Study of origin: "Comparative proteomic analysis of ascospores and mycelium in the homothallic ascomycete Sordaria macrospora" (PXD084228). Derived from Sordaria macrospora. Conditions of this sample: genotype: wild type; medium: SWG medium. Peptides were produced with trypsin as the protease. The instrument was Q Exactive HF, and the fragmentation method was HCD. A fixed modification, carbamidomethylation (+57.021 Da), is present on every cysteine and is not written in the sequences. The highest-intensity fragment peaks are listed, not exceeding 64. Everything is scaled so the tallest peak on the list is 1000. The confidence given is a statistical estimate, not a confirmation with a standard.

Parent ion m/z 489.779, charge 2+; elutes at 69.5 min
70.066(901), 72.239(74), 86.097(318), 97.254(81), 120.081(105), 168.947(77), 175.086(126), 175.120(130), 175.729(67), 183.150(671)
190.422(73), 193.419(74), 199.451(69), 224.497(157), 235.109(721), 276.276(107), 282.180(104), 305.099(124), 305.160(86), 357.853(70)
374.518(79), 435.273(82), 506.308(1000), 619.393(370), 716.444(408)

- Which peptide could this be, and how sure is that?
  DFPIAIFR 0.90

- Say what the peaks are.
  P immonium (70.066) | L/I immonium (86.097) | F immonium (120.081) | y1+ (175.120) | a2+ (235.109) | int PIA (282.180) | y2-NH3+ (305.160) | y3+ (435.273) | y4+ (506.308) | y5+ (619.393) | y6+ (716.444)

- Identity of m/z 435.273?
  Peak m/z 435.273 -> y3+: the last 3 residues (IFR), charge 1+.

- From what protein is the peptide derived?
  DNA-directed RNA polymerase subunit beta (SMACR_04919, A0A8S8ZQE4), residues 451 to 458.

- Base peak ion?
  m/z 506.308 is due to y4+, that is, the last 4 residues (AIFR), charge 1+.

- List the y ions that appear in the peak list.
  y1, y3, y4, y5 and y6.